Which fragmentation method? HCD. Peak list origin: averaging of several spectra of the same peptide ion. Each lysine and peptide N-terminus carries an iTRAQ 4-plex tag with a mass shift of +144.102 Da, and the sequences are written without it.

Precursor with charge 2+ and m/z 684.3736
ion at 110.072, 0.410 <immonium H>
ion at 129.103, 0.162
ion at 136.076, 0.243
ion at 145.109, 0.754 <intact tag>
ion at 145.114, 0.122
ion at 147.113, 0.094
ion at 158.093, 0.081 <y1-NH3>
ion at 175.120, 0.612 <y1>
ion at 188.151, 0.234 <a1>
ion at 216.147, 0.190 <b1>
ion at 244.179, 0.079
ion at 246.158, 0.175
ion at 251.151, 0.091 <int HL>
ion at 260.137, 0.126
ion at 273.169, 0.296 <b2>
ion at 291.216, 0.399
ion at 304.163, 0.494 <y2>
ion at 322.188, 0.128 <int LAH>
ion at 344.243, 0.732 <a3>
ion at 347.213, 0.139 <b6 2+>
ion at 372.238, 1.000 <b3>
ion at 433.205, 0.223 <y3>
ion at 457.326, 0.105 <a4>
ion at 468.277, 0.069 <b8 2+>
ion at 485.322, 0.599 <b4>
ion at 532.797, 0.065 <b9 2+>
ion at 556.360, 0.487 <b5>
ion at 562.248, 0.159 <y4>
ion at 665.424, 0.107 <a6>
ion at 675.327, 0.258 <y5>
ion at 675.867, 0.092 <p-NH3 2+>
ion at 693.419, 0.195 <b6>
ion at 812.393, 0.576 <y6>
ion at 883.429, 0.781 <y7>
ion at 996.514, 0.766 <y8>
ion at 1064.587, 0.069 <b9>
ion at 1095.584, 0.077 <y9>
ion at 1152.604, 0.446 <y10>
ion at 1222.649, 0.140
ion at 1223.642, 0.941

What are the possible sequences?
* AGVLAHLEEER, probability 0.99

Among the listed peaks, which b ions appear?
b1, b2, b3, b4, b5, b6, b8 and b9.

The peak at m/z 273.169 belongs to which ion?
The peak at m/z 273.169 is assigned to b2, which represents the first 2 residues (AG), charge 1+.

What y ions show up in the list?
y1, y2, y3, y4, y5, y6, y7, y8, y9 and y10.